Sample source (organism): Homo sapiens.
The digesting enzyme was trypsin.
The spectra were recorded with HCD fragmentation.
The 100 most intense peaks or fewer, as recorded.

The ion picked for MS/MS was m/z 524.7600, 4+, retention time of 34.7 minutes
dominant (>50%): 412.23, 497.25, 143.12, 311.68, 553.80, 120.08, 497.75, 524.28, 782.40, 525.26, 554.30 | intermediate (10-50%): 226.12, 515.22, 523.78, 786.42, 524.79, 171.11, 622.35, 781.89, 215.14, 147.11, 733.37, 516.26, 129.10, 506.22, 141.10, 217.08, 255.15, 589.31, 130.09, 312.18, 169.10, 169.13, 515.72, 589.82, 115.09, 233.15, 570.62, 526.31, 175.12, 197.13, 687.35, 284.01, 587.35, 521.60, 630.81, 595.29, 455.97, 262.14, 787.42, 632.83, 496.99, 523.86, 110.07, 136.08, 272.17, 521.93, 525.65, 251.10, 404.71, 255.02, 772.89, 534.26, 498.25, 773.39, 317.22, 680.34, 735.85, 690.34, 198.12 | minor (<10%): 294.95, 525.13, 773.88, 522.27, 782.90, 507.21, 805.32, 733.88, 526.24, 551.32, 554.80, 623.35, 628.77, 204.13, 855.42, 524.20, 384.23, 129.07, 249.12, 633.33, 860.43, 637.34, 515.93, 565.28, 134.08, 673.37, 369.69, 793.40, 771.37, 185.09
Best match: AVTDFPSNSALGQAN[Deamidated]GHRPR
Certainty: 99%
Next best: -
Modifications: deamidation on N15; Molecular formula: C88H138N30O30; Precursor error: -4.1 ppm; Matched intensity: 46%; Bonds covered: 12 of 19; Neutral mass: 2095.011 Da; Order not shown by the fragments: A1-V2, T3-D4, S7-N8, G12-Q13, A14-N15, G16-R18
Explained peaks: Imm-H 110.07, Imm-F 120.08, a2 143.12, b2 171.11, y1 175.12, int PS 185.09, int TD 217.08, y2-NH3 255.15, y2 272.17, y5 2+ 311.68, y5 2+ iso1 312.18, y7 2+ 404.71, y9 2+ 497.25, y9 2+ iso1 497.75, y9 2+ iso2 498.25, y15 3+ 521.60, y15 3+ iso1 521.93, y15 3+ iso2 522.27, b5 534.26, y10 2+ 553.80, y10 2+ iso1 554.30, y10 2+ iso2 554.80, y16 3+ 570.62, y11 2+ 589.31, y11 2+ iso1 589.82, y5 622.35, y5 iso1 623.35, y12 2+ 632.83, y14 2+ 733.37, y15-H2O 2+ 772.89, y15-H2O 2+ iso1 773.39, y15 2+ 781.89, y15 2+ iso1 782.40, y15 2+ iso2 782.90, y16 2+ 855.42